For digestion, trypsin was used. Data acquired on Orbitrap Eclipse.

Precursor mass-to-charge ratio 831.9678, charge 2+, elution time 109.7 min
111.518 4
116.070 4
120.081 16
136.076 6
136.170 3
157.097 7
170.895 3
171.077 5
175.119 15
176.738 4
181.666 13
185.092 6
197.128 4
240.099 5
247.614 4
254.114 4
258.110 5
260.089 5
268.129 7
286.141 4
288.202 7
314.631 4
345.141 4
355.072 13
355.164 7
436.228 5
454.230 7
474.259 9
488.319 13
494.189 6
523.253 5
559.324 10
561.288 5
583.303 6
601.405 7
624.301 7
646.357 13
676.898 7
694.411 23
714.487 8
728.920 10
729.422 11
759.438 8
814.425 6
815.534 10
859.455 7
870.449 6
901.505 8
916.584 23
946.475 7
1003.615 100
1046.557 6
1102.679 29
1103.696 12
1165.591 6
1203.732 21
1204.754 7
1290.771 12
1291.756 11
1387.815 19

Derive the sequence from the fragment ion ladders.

For precursor m/z 831.9678 and charge 2+: neutral mass 1661.921 Da.

Take water plus a proton (19.018) as the start and read the y series from the C-terminus:
y1 175.119: +156.101 = R
y2 288.202: +113.083 = L/I
y4 488.319: +200.117 = maybe L/I + S, or T + V; order not shown
y5 601.405: +113.086 = L/I
y6 714.487: +113.082 = L/I
y7 815.534: +101.047 = T
y8 916.584: +101.050 = T
y9 1003.615: +87.031 = S
y10 1102.679: +99.064 = V
y11 1203.732: +101.053 = T
y12 1290.771: +87.039 = S
y13 1387.815: +97.044 = P
Subtracting the last y ion from MH+: 275.11 = maybe F + Q, or K + M(+15.99), or M(+15.99) + Q; order not shown

What the steps support is (275.11 Da)PSTVSTTLL(200.117 Da)LR; they leave the rest open. L is written for L/I.

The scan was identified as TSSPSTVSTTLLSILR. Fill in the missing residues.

TSS accounts for the 275.11 gap (calc. 275.112).
SI accounts for the 200.117 gap (calc. 200.116).
Total: 1661.920 Da calculated, 1661.921 Da from the precursor.

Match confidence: 0.99
Fragment annotation: 157.097 [SP-CO internal]; 171.077 [b2-H2O+]; 175.119 [y1+]; 185.092 [SP internal]; 258.110 [b3-H2O+]; 268.129 [PST-H2O internal]; 286.141 [PST internal]; 288.202 [y2+]; 355.164 [b4-H2O+]; 488.319 [y4+]; 601.405 [y5+]; 694.411 [y13++]; 714.487 [y6+]; 728.920 [y14-H2O++]; 729.422 [y14-NH3++]; 815.534 [y7+]; 916.584 [y8+]; 1003.615 [y9+]; 1102.679 [y10+]; 1203.732 [y11+]; 1290.771 [y12+]; 1387.815 [y13+]